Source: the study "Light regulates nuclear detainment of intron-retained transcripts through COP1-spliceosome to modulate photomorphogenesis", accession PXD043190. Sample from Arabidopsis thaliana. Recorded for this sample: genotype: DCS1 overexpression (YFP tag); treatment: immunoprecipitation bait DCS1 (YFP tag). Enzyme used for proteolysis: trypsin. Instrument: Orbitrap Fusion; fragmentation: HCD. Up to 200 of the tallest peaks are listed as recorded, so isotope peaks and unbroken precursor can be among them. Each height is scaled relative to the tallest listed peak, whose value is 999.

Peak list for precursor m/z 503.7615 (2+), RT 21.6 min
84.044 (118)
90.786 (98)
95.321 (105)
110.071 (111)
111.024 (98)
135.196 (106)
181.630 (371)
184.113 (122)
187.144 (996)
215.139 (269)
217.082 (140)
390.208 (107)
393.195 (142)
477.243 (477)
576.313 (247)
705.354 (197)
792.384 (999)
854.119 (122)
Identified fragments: 84.044 [imm(E-18)], 187.144 [a2], 215.139 [b2], 217.082 [SE internal], 390.208 [y4], 477.243 [y5], 576.313 [y6], 705.354 [y7], 792.384 [y8]
Hits:
- TLSEVSGTGR - 0.99
PTMs: none; Molecular formula: C40H71N13O17; Mass error: -0.6 ppm; Bond coverage: 5 of 9; Stretches of unproven order: T1-L2, G7-R10